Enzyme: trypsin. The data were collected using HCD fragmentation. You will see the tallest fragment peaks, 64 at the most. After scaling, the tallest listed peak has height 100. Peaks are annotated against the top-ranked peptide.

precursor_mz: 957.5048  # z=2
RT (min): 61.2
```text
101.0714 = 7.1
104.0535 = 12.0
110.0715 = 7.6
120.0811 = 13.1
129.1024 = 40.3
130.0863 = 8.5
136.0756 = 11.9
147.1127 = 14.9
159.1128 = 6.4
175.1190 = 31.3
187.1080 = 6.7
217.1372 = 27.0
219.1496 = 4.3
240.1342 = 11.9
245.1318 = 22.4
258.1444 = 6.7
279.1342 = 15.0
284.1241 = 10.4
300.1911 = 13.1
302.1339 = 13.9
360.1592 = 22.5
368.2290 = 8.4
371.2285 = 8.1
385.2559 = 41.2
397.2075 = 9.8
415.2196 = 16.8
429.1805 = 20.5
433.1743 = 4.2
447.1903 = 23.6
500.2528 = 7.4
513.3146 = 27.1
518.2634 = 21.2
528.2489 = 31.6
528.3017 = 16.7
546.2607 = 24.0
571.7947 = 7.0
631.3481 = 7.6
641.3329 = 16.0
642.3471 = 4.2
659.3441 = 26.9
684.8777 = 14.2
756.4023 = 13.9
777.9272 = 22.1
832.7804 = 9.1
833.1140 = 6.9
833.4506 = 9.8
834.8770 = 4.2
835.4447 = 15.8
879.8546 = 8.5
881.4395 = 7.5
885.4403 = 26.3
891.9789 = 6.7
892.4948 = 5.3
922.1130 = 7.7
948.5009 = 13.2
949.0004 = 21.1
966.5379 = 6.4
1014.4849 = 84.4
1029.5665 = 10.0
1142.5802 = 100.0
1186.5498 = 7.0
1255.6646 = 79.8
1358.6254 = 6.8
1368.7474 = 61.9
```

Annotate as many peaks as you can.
{"y1 +R": 175.1190, "y3 +PL": 385.2559, "y4 +Q": 513.3146, "y6 +NE": 756.4023, "y7 +E": 885.4403, "y8 +E": 1014.4849, "y9 +K": 1142.5802, "y9^2": 571.7947, "y10 +L": 1255.6646, "y11 +L": 1368.7474, "y11^2": 684.8777, "y13^2 +SV": 777.9272, "y14^2 +D": 835.4447, "y15^2 +L": 891.9789, "b2 +ML": 245.1318, "b3 +D": 360.1592, "b4 +S": 447.1903, "b5 +V": 546.2607, "b6 +L": 659.3441, "b9 +LKE": 1029.5665, "y3-NH3": 368.2290, "b4-H2O": 429.1805, "b5-H2O": 528.2489, "b6-H2O": 641.3329, "a2": 217.1372, "a5": 518.2634, "a6": 631.3481, "precursor-H2O^2": 948.5009, "internal SV-CO": 159.1128, "internal SV": 187.1080, "internal KE-H2O": 240.1342, "internal KE": 258.1444, "internal DSV-H2O": 284.1241, "internal SVL": 300.1911, "internal DSV": 302.1339, "internal LKE": 371.2285, "internal LDSV": 415.2196, "imm(Q)": 101.0714, "imm(M)": 104.0535, "precursor-H2O^2 iso1": 949.0004}

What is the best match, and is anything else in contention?
MLDSVLLKEENEQPLR
P(correct): 0.99

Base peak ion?
At m/z 1142.5802 the ion is y9, which denotes the last 9 residues (KEENEQPLR), charge 1+.

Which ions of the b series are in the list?
b2, b3, b4, b5, b6 and b9.